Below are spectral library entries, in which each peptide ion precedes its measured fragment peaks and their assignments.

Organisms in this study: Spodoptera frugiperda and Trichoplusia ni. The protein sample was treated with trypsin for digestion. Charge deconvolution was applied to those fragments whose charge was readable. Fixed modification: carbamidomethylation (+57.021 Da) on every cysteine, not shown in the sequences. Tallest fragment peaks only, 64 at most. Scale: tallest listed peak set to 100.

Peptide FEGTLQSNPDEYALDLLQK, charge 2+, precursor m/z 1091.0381
120.081 82 Imm-F
129.102 19 y1-H2O
130.086 12 y1-NH3
131.118 14
136.076 16 Imm-Y
147.113 21 y1
159.077 12 int(GT)
187.144 13 int(TL-CO)
213.087 12 int(PD)
215.139 11 int(TL)
216.098 13 int(QS)
229.118 12 int(LD)
240.134 11
242.150 55 int(LQ)
249.124 49 a2
254.150 35
257.161 31 y2-H2O
258.145 53 y2-NH3
270.109 31 int(EGT-H2O)
275.172 42 y2
277.118 87 b2
288.118 20 int(EGT)
300.156 14 int(ALD)
330.141 10 int(QSN)
334.140 35 b3
342.130 37 int(PDE)
342.198 24
345.181 11
355.197 18
383.192 25
388.256 42 y3
390.163 23
401.205 12 int(EGTL)
407.192 14 a4
413.241 11 int(ALDL)
417.177 53 b4-H2O
435.189 33 b4
463.220 10 int(YALD)
485.242 10
489.201 17
501.340 61 y4
502.265 13
505.193 22 int(PDEY)
511.251 12
520.279 20
530.265 25 b5-H2O
576.228 22 int(PDEYA)
616.367 51 y5
658.319 13 b6-H2O
689.311 12 int(PDEYAL)
729.451 32 y6
786.329 18
800.489 34 y7
804.341 53
917.426 16
918.413 11
936.427 16
963.553 26 y8
1030.504 14
1049.510 11
1286.658 10 y11-H2O
1304.675 100 y11
1418.718 16 y12
1505.750 32 y13
Estimated confidence: confident, 99%

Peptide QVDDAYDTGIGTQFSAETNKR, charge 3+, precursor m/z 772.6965
120.081 19 Imm-F
124.040 42
129.102 19
136.076 30 Imm-Y
141.066 23 int(TG-H2O)
143.118 16 int(GI-CO)
147.113 20
155.118 10
159.077 13 int(TG)
171.113 9 int(GI)
175.119 34 y1
182.129 14
183.113 69
188.038 24
198.088 10
200.140 69 a2
205.064 51
211.108 23 b2-NH3
228.134 19 b2
231.061 24 int(DD)
248.139 14
256.093 18 int(DTG-H2O)
262.086 88
262.140 46
269.125 9
274.105 11 int(DTG)
302.098 25 int(DDA)
326.133 19 b3-NH3
347.175 38
395.156 15
418.230 42
419.156 9
423.150 12
440.176 12 b4-H2O
441.162 57 b4-NH3
489.267 28
511.214 10 b5-H2O
512.199 18 b5-NH3
518.305 25 y4
602.357 10
647.351 18 y5
718.386 29 y6
789.296 11
805.418 77 y7
889.445 18
937.452 14
947.374 30 b9-H2O
952.485 43 y8
953.473 37
1020.483 17
1043.518 23
1063.523 30 y9-NH3
1080.544 35 y9
1084.483 18
1107.517 49
1171.518 33
1181.592 18 y10
1220.603 21 y11-H2O
1238.613 100 y11
1277.625 13
1408.718 24 y13
1509.769 24 y14
1624.793 16 y15
1787.847 11 y16
Estimated confidence: confident, 99%

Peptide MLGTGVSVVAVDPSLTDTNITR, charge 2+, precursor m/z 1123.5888
110.072 3
120.081 4
129.102 4
136.076 3
147.113 2
175.119 9 y1
183.055 2
183.149 3
198.087 2
201.124 3 int(SL)
211.144 2
217.137 5 a2
226.119 2
239.112 2
245.132 4 b2
258.144 2 int(TGV)
268.162 4
276.166 2 y2
287.170 3
297.156 2
302.154 2 b3
315.166 3 int(GTGV)
325.186 2
383.226 3
400.256 2
410.241 2
416.214 3
428.195 2
428.250 2
442.211 2 b5-H2O
457.245 2
466.264 2
470.246 3
497.269 2
514.263 2
531.296 4 a6
541.284 6 b6-H2O
559.290 2 b6
582.321 2
604.342 17 y5
610.303 7
628.323 7
682.361 2
709.369 4
719.372 3 y6
727.381 4 b8-H2O
820.417 4 y7
826.451 2 b9-H2O
905.450 2
1006.501 4
1073.556 2
1099.581 3 y10-H2O
1100.571 4
1117.585 100 y10
1131.628 4
1215.591 2 y11-NH3
1232.612 18 y11
1245.700 3
1331.680 14 y12
1341.770 3
1402.719 23 y13
1501.787 20 y14
1600.854 4 y15
1687.887 12 y16
Estimated confidence: confident, 99%

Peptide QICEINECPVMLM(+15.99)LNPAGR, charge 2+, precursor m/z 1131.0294
129.066 10 int(AG)
129.102 9
133.043 37 Imm-C(cam)
147.113 9
169.133 11 int(PV-CO)
175.119 17 y1
187.144 11
196.144 17
197.128 24 int(PV)
199.071 26
214.155 43 a2
224.139 16 b2-H2O
232.140 15 y2
242.150 23 b2
244.093 7 int(NE)
290.080 76 int(CE)
294.145 10
340.187 8
357.156 19 int(CPV)
358.198 17
375.168 8 int(M(+15.99)LN)
380.109 10
384.169 12 b3-H2O
385.153 55 b3-NH3
400.230 83 y4
402.180 16 b3
403.164 28 int(ICE)
404.122 9 int(NEC)
423.187 14
457.267 18
485.213 9
511.149 10
513.212 22 b4-H2O
514.199 36 b4-NH3
514.274 24 y5
517.205 7 int(CEIN)
531.224 26 b4
613.366 10
626.296 8 b5-H2O
627.372 11
646.248 8
710.394 16 y7-CH4SO
774.394 17 y7
823.480 18 y8-CH4SO
870.366 19 b7-NH3
887.481 14 y8
954.518 26 y9-CH4SO
1018.518 21 y9
1087.442 7
1117.584 20 y10
1150.638 100 y11-CH4SO
1156.671 21
1214.635 55 y11
1310.668 54 y12-CH4SO
1374.666 26 y12
1439.713 13 y13-CH4SO
1504.718 8
1553.751 62 y14-CH4SO
1617.752 18 y14
1630.848 28
1666.839 8 y15-CH4SO
1730.832 7 y15
1795.885 8 y16-CH4SO
2179.039 17
Estimated confidence: confident, 99%